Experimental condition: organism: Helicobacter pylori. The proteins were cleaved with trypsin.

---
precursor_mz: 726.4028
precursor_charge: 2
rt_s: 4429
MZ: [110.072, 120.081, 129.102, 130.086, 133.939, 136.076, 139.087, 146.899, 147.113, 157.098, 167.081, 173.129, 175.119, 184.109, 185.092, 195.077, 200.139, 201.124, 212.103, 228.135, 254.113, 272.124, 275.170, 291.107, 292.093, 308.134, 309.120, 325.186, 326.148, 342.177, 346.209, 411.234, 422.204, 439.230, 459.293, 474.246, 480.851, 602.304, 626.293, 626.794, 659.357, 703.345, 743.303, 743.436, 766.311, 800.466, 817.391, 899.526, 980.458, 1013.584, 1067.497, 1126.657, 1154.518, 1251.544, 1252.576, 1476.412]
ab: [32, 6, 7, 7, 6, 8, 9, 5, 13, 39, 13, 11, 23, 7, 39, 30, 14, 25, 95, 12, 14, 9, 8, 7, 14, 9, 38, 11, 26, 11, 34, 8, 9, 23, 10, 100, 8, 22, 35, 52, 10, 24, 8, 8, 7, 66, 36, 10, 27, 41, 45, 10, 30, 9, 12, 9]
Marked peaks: 129.102: y1-18, 130.086: y1-17, 147.113: y1, 184.109: a2, 195.077: b2-17, 212.103: b2, 228.135: int(GAV), 275.170: y2, 308.134: b3-18, 309.120: b3-17, 325.186: int(PNI), 326.148: b3, 342.177: int(NIN), 346.209: y3, 411.234: a4, 422.204: b4-17, 439.230: b4, 459.293: y4, 743.436: y8, 800.466: y9, 899.526: y10, 1013.584: y11, 1126.657: y12
ID: NPNINVGGGAVIAQK, probability 0.99
Elemental formula: C62H106N20O20
Monoisotopic mass: 1450.7892 Da
Explained intensity: 41%
Bond coverage: 10 of 14
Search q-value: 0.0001
Neutral mass: 1450.791 Da